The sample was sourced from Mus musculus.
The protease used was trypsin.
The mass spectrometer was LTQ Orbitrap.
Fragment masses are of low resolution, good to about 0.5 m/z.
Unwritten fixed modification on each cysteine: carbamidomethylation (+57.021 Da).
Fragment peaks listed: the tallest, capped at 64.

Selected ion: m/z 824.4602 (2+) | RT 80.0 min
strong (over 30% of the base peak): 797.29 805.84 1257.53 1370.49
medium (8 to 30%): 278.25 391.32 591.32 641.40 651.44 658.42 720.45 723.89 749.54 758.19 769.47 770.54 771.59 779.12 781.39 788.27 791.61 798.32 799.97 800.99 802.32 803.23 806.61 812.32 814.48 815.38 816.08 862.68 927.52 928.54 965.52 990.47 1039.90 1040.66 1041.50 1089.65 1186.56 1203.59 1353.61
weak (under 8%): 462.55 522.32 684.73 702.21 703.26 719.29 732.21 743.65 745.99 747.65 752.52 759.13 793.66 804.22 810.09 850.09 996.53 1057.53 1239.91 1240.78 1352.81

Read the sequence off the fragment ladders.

The precursor appears at m/z 824.4602 with charge 2+; its neutral mass is 1646.906 Da.

y ladder, starting at 19.018 for water plus a proton, read from the C-terminus:
y2 278.25: +259.23 = a gap consistent with C(+57.02) + V, or K/Q + M
y3 391.32: +113.07 = L/I
y4 462.55: +71.23 = A
y5 591.32: +128.77 = E
y6 720.45: +129.13 = E
y7 791.61: +71.16 = A
y8 862.68: +71.07 = A
y9 990.47: +127.79 = K/Q
y10 1089.65: +99.18 = V
y11 1203.59: +113.94 = N
Gap from the last y ion to MH+: 444.32 = an unread stretch

b ions, from the N-terminus, starting at a proton (1.007):
b? 658.42: +657.41 = an unread stretch
b? 1057.53: +399.11 = an unread stretch
b? 1186.56: +129.03 = E
b? 1257.53: +70.97 = A
b? 1370.49: +112.96 = L/I
Remainder from the last b ion to MH+ minus water: 259.41 = a gap consistent with C(+57.02) + V, or K/Q + M

The steps fix [444.32]NV(K/Q)AAEEAL[259.23], where a mass stands for residues that they leave open. Any L could be I.

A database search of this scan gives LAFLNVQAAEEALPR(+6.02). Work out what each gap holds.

The gap of 444.32 is LAFL, calculated 444.274.
The gap of 259.23 is PR(+6.02), calculated 259.174.
Whole peptide: calculated 1646.909 Da, measured 1646.906.

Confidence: near certain, 99%
Fragment matches:
- b13, 1370.49
- b12, 1257.53
- y9, 990.47
- y2, 278.25
- y7, 791.61
- y3, 391.32
- y8, 862.68
- y11, 1203.59
- y6, 720.45
- b10-NH3, 1040.66
- b11, 1186.56
- b7-NH3, 769.47
- b6, 658.42
- y10, 1089.65
- b10-NH3 M+1, 1041.50
- b6-NH3, 641.40
- y5, 591.32
- b13-NH3, 1353.61
- b10, 1057.53
- b12-NH3, 1240.78
- b13-H2O, 1352.81
- y4, 462.55